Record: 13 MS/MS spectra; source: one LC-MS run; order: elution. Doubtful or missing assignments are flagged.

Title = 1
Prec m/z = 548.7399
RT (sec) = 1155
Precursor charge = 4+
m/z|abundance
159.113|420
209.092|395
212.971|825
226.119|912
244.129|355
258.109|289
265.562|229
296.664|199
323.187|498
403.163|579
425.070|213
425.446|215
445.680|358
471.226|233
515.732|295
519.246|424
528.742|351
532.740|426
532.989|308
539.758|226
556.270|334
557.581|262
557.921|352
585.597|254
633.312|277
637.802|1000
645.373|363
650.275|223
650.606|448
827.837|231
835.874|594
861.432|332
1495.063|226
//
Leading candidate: DKM[Oxidation]MN[Deamidated]GSHYSYSENRVEK [fairly high]
From protein: Parkinson disease protein 7 homolog (PARK7, Q5E946)
Organism: Bos taurus
Stretches of unproven order: D1-K2, M3-M4, G6-S7, S10-Y11, S12-E13, N14-K18
Ion assignments: 226.12 [b_2-18] | 244.13 [b_2] | 323.19 [y_5(2+)] | 471.23 [y_11(3+)] | 519.25 [y_13(3+)] | 532.74 [p-64(4+)] | 532.99 [p-64(4+) M+1] | 556.27 [y_9(2+)] | 557.58 [y_14(3+)] | 557.92 [y_14(3+) M+1] | 637.80 [y_10(2+)] | 645.37 [y_5] | 650.28 [y_16(3+)] | 650.61 [y_16(3+) M+1] | 835.87 [y_14(2+)] | 861.43 [y_7]

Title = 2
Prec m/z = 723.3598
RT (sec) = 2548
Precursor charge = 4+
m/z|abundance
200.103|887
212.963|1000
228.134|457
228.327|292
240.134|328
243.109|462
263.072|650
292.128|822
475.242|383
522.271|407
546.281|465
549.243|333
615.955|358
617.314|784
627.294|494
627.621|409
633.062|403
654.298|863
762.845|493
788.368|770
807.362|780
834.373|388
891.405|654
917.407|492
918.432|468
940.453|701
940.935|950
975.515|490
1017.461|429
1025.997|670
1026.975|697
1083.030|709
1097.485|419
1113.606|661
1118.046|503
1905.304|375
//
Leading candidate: LSGAQAQALGLVNHAVAQN[Deamidated]EEGNAAYHR [very low] / LSGAQAQALGLVNHAVAQ[Deamidated]NEEGNAAYHR [very low] / LSGAQAQALGLVN[Deamidated]HAVAQNEEGNAAYHR [very low]
From protein: Enoyl-CoA hydratase domain-containing protein 2, mitochondrial (ECHDC2, Q2TBT3)
Organism: Bos taurus
Ion assignments for the leading candidate: 240.13 [b_3-18] | 243.11 [int. GNA] | 475.24 [y_3] | 546.28 [y_4] | 617.31 [y_5] | 627.62 [y_17(3+)] | 788.37 [y_7] | 834.37 [y_15(2+)] | 891.41 [y_16(2+)] | 917.41 [y_8] | 940.94 [y_17(2+)] | 1017.46 [y_19-17(2+)] | 1026.00 [y_19(2+)] | 1118.05 [y_21(2+)]

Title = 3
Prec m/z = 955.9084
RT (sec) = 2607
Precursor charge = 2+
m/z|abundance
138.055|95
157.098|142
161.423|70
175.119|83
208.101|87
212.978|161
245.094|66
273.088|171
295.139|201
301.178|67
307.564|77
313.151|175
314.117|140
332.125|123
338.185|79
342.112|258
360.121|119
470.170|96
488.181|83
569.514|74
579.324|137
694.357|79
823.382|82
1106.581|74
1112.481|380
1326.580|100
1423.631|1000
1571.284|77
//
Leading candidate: [Formyl]-M[Oxidation]PSQPDVSSDEDIQYR [medium] / M[Oxidation]PS[Formyl]QPDVSSDEDIQYR [very low]
Ion assignments for the leading candidate: 175.12 [y_1] | 245.09 [a_2] | 273.09 [b_2] | 295.14 [int. PSQ-18] | 313.15 [int. PSQ] | 332.13 [a_3] | 338.19 [y_2] | 342.11 [b_3-18] | 360.12 [b_3] | 470.17 [b_4-18] | 488.18 [b_4] | 579.32 [y_4] | 694.36 [y_5] | 823.38 [y_6] | 1112.48 [y_9] | 1326.58 [y_11] | 1423.63 [y_12]

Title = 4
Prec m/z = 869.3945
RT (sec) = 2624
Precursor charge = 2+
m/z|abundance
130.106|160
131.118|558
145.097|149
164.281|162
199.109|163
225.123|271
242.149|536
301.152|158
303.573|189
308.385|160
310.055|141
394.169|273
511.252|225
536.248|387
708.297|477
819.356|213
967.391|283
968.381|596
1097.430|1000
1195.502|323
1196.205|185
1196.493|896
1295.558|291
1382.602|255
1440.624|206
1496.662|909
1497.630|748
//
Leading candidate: IQGGSVVEMQ[Deamidated]GDEMTR [high]
From protein: Isocitrate dehydrogenase [NADP] cytoplasmic (IDH1, Q9XSG3)
Organism: Bos taurus
Stretches of unproven order: I1-Q2, M9-Q10, G11-D12, E13-R16
Ion assignments: 225.12 [b_2-17] | 242.15 [b_2] | 301.15 [int. GGSV] | 536.25 [y_4] | 708.30 [y_6] | 968.38 [y_8] | 1097.43 [y_9] | 1196.49 [y_10] | 1295.56 [y_11] | 1382.60 [y_12]

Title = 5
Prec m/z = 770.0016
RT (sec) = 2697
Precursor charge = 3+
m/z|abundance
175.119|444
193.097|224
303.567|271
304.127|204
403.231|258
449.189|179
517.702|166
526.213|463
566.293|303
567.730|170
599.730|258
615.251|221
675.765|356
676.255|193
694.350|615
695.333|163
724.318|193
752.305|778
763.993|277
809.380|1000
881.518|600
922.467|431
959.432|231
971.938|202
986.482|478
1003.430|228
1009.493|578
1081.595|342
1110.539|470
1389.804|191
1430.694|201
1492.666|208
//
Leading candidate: [Formyl]-FQSSHHPSDM[Oxidation]TSLDQYVER [fairly high]
From protein: Endoplasmin (HSP90B1, Q95M18)
Organism: Bos taurus
Stretches of unproven order: F1-Q2, S4-H5, P7-D9, V17-E18
Ion assignments: 175.12 [y_1] | 304.13 [b_2] | 403.23 [y_3] | 449.19 [int. SSHH] | 517.70 [b_9-17(2+)] | 526.21 [b_9(2+)] | 566.29 [y_4] | 599.73 [b_10(2+)] | 615.25 [b_5] | 694.35 [y_5] | 724.32 [a_6] | 752.31 [b_6] | 763.99 [p-18(3+)] | 809.38 [y_6] | 922.47 [y_7] | 959.43 [y_16(2+)] | 1009.49 [y_8] | 1110.54 [y_9]

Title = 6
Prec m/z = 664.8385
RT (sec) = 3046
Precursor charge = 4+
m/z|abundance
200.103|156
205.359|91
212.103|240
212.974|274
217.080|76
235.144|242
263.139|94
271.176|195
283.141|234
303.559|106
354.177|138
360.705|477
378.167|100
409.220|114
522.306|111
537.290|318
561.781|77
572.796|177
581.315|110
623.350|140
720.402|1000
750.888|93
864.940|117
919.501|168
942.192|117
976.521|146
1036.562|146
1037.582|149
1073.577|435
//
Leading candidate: AAGVTDGDEVAKAQQAAPGGAAPTIFSR [fairly high]
From protein: Adenosine 5'-monophosphoramidase HINT2 (HINT2, Q8SQ21)
Organism: Bos taurus
Peptide ends: one end was not made by the enzyme
Stretches of unproven order: A1-G3, V4-V10, A11-A17, G20-A22, F26-R28
Ion assignments: 200.10 [b_3] | 212.10 [int. PGG] | 217.08 [int. TD] | 271.18 [int. AKA] | 283.14 [int. APGG] | 354.18 [int. PGGAA] | 360.71 [y_6(2+)] | 409.22 [y_3] | 522.31 [y_4] | 537.29 [y_11(2+)] | 581.32 [y_18(3+)] | 623.35 [y_5] | 720.40 [y_6] | 919.50 [y_9] | 976.52 [y_10] | 1073.58 [y_11]

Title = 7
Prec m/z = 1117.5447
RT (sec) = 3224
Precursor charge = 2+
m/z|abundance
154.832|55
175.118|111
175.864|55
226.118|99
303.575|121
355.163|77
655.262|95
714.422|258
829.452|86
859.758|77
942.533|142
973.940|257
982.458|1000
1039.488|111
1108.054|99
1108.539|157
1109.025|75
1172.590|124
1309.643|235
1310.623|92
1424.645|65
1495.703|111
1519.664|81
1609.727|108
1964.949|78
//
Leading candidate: VGIPQENADHDDLDANQLLR with an M+1 precursor [fairly high]
From protein: DAB adaptor protein 2 (DAB2, F1N371)
Organism: Bos taurus
Stretches of unproven order: V1-I3, P4-E6, A8-D9, A15-L19
Ion assignments: 175.12 [y_1] | 226.12 [int. PQ] | 655.26 [int. PQENAD] | 714.42 [y_6] | 829.45 [y_7] | 942.53 [y_8] | 973.94 [y_17-17(2+)] | 982.46 [y_17(2+)] | 1108.05 [p-18(2+)] | 1108.54 [p-17(2+)] | 1172.59 [y_10] | 1309.64 [y_11] | 1495.70 [y_13] | 1519.66 [b_14] | 1609.73 [y_14]

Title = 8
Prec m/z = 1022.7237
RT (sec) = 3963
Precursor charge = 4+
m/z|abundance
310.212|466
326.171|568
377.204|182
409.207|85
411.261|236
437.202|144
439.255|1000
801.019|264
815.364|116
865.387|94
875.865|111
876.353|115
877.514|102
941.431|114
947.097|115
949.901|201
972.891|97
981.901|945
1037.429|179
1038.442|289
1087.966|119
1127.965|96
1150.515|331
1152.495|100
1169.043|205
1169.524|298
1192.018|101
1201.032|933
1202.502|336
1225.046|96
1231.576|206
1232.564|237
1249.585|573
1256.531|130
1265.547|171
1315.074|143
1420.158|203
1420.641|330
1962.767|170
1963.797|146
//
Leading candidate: YASIC[Propionamide]QQN[Deamidated]GLVPIVEPEVIPDGSHDM[Oxidation]EHC[Propionamide]QYVTEK [medium]
Ion assignments: 310.21 [int. LVP] | 326.17 [int. VEP] | 377.20 [y_3] | 439.26 [int. PIVE] | 801.02 [y_20(3+)] | 865.39 [b_7] | 875.87 [y_14(2+)] | 941.43 [y_7] | 947.10 [y_24(3+)] | 949.90 [y_16-64(2+)] | 972.89 [y_16-18(2+)] | 981.90 [y_16(2+)] | 1037.43 [b_9] | 1038.44 [y_17(2+)] | 1087.97 [y_18(2+)] | 1150.52 [b_10] | 1152.50 [y_19(2+)] | 1192.02 [y_20-18(2+)] | 1201.03 [y_20(2+)] | 1231.58 [b_11-18] | 1232.56 [b_11-17] | 1249.59 [b_11] | 1256.53 [y_21-18(2+)] | 1265.55 [y_21(2+)] | 1315.07 [y_22(2+)] | 1420.16 [y_24(2+)] | 1962.77 [y_16]

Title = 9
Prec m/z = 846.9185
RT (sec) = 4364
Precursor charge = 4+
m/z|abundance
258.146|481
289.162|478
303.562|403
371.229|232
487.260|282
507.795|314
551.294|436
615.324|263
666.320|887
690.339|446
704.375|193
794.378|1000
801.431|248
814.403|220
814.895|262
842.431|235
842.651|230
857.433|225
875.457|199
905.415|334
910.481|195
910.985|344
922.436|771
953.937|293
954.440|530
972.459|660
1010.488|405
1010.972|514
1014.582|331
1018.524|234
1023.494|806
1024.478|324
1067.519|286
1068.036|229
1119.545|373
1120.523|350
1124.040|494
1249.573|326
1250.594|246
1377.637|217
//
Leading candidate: TRLEELDDFEEGSQKELLNLTQQDYVNR with an M+2 precursor [high]
From protein: VPS35 endosomal protein-sorting factor-like (VPS35L, A0ABI0NJF3)
Organism: Bos taurus
Stretches of unproven order: T1-D7, E11-E16, Y25-V26, N27-R28
Ion assignments: 258.15 [int. KE] | 289.16 [y_2] | 371.23 [int. KEL] | 551.29 [y_4] | 666.32 [y_5] | 794.38 [y_6] | 857.43 [b_7] | 905.42 [y_7-17] | 922.44 [y_7] | 953.94 [b_16(2+)] | 954.44 [b_8-18] | 972.46 [b_8] | 1010.49 [b_17(2+)] | 1023.49 [y_8] | 1068.04 [y_18(2+)] | 1119.55 [b_9] | 1124.04 [b_19(2+)] | 1250.59 [y_10]

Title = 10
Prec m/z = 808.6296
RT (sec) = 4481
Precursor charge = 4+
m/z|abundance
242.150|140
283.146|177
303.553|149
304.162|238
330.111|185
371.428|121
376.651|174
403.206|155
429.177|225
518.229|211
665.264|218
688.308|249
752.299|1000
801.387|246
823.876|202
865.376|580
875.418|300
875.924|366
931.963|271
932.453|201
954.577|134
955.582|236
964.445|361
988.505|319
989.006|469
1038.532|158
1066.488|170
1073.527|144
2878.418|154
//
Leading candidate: QLYEEEIREMQSQISDTSVVLSM[Oxidation]DNNR with an M+1 precursor [fairly high]
From protein: Keratin, type II cytoskeletal 8 (LOC515823, F1MU12)
Organism: Bos taurus
Stretches of unproven order: Q1-L2, Y3-V19, N25-R27
Ion assignments: 242.15 [b_2] | 376.65 [y_6(2+)] | 403.21 [y_3] | 518.23 [y_4] | 665.26 [y_5] | 752.30 [y_6] | 823.88 [b_13-18(2+)] | 865.38 [y_7] | 964.45 [y_8]

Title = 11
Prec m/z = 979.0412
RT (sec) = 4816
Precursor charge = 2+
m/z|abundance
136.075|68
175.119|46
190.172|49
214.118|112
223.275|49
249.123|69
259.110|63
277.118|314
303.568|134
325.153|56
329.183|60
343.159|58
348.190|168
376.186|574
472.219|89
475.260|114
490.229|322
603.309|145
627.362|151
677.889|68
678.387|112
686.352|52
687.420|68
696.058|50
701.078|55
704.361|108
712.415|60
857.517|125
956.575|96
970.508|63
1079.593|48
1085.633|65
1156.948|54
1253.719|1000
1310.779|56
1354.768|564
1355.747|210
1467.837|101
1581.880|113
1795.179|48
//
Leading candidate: [Formyl]-TFVNITPAEVGILVGKDR [fairly high]
Stretches of unproven order: T1-F2, P7-A8, G11-I12, L13-V14, G15-D17
Ion assignments: 175.12 [y_1] | 214.12 [int. VN] | 249.12 [a_2] | 259.11 [b_2-18] | 277.12 [b_2] | 329.18 [int. NIT] | 348.19 [a_3] | 376.19 [b_3] | 472.22 [b_4-18] | 475.26 [y_4] | 490.23 [b_4] | 603.31 [b_5] | 627.36 [y_12(2+)] | 677.89 [y_13(2+)] | 678.39 [y_13(2+) M+1] | 686.35 [b_6-18] | 687.42 [y_6] | 704.36 [b_6] | 857.52 [y_8] | 956.58 [y_9] | 1085.63 [y_10] | 1253.72 [y_12] | 1354.77 [y_13] | 1467.84 [y_14] | 1581.88 [y_15]

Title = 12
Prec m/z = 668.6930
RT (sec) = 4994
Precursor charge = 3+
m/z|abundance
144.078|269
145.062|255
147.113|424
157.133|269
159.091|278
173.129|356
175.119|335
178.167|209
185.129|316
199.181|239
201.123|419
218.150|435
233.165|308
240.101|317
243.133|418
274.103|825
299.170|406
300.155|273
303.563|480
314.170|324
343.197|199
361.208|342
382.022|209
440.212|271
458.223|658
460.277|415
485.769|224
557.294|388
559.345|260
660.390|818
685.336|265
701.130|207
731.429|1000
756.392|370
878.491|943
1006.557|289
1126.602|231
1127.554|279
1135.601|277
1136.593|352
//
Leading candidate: SGELAVQALEQFATVVE[Methyl]AK [fairly high]
From protein: Very long-chain specific acyl-CoA dehydrogenase, mitochondrial (ACADVL, P48818)
Organism: Bos taurus
Stretches of unproven order: S1-G2, L4-A5, Q7-A8
Ion assignments: 145.06 [b_2] | 147.11 [y_1] | 157.13 [int. LA-28] | 185.13 [int. LA] | 201.12 [y_2-17] | 218.15 [y_2] | 243.13 [int. EL] | 274.10 [b_3] | 299.17 [int. AVQ] | 300.16 [int. GEL] | 314.17 [int. ELA] | 343.20 [y_3-18] | 361.21 [y_3] | 440.21 [b_5-18] | 458.22 [b_5] | 460.28 [y_4] | 557.29 [b_6] | 559.35 [y_5] | 660.39 [y_6] | 731.43 [y_7] | 756.39 [b_8] | 878.49 [y_8] | 1006.56 [y_9] | 1135.60 [y_10]

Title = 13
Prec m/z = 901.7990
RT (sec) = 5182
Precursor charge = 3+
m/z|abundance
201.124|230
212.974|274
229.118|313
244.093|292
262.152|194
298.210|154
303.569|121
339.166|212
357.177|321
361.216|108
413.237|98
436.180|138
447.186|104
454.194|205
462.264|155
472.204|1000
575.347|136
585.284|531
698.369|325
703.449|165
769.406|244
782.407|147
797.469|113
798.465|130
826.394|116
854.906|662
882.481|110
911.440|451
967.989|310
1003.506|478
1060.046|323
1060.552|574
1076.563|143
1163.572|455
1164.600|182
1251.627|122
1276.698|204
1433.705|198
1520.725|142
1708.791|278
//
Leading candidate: [Formyl]-SLQDIIAILGMDELSEEDKLTVSR [medium]
Ion assignments: 201.12 [a_2] | 229.12 [b_2] | 244.09 [int. QD] | 262.15 [y_2] | 298.21 [int. IIA] | 339.17 [b_3-18] | 357.18 [b_3] | 361.22 [y_3] | 413.24 [int. DIIA] | 454.19 [b_4-18] | 462.26 [y_4] | 472.20 [b_4] | 575.35 [y_5] | 585.28 [b_5] | 698.37 [b_6] | 703.45 [y_6] | 769.41 [b_7] | 826.39 [y_14(2+)] | 854.91 [y_15(2+)] | 882.48 [b_8] | 911.44 [y_16(2+)] | 967.99 [y_17(2+)] | 1003.51 [y_18(2+)] | 1060.05 [y_19(2+)] | 1060.55 [y_19(2+) M+1] | 1076.56 [y_9] | 1163.57 [y_10] | 1276.70 [y_11] | 1520.73 [y_13] | 1708.79 [y_15]

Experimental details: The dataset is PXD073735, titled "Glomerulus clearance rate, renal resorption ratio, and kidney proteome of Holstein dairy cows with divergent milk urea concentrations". This sample is of Bos taurus origin. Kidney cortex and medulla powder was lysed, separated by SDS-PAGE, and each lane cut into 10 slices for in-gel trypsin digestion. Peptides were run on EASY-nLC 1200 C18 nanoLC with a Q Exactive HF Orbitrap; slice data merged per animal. Sample details: strain: German Holstein; material: kidney cortex and medulla; medium: total mixed ration, 15% crude protein. Enzymatic digestion was performed using trypsin. Spectra were acquired on Q Exactive HF.